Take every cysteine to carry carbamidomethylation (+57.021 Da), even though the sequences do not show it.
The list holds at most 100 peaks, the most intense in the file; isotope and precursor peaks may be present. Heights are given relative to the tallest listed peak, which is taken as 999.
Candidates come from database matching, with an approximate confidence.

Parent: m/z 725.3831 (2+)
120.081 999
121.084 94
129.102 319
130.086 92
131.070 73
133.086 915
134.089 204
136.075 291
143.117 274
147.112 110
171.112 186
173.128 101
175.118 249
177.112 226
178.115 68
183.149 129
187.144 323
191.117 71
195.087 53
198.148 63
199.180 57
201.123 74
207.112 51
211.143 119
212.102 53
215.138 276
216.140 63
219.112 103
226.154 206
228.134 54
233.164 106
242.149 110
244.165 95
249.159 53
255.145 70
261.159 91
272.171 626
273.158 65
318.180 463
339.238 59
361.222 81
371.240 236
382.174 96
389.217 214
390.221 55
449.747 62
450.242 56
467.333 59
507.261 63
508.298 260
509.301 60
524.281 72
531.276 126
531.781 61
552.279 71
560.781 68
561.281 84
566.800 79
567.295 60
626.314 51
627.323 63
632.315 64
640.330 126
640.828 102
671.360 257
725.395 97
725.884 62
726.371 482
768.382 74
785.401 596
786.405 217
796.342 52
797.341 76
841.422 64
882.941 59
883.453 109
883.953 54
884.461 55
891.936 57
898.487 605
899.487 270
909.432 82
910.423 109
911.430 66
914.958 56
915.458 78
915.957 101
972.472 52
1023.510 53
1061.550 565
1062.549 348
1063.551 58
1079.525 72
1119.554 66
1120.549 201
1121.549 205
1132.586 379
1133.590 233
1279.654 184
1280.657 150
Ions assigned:
120.081,imm F
272.171,y2+
898.487,y7+
785.401,y6+
1061.550,y8+
318.180,b3+
1132.586,y9+
1062.549,y8+ M+1
136.075,imm Y
143.117,a2+
899.487,y7+ M+1
508.298,y4+
671.360,y5+
175.118,y1+
371.240,y3+
1133.590,y9+ M+1
786.405,y6+ M+1
389.217,b4+
171.112,b2+
1279.654,y10+
1280.657,y10+ M+1
640.330,y10++
531.276,y8++
233.164,internal IF-CO
219.112,internal FA
640.828,y10++ M+1
382.174,internal FAY
121.084,imm F M+1
261.159,internal IF
361.222,a4+
566.800,y9++
768.382,y6-NH3+
1079.525,b9+
191.117,internal FA-CO
552.279,b5+
255.145,y2-NH3+
449.747,y7++
531.781,y8++ M+1
509.301,y4+ M+1
1063.551,y8+ M+2
390.221,b4+ M+1
228.134,internal LN
Plausible peptides:
  GIFAYLNYHVPR (99%)
Modified residues: none | Elemental formula: C70H100N18O16 | Precursor mass error: -3.3 ppm | Backbone bonds with an ion: 10 of 11 | Species: Homo sapiens | Observed mass: 1448.752 Da

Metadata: Sample origin: Homo sapiens. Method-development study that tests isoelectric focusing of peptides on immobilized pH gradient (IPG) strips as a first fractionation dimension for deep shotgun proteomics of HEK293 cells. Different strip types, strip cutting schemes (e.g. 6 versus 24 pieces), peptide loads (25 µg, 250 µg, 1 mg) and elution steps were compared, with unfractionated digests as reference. Fragmentation technique: HCD.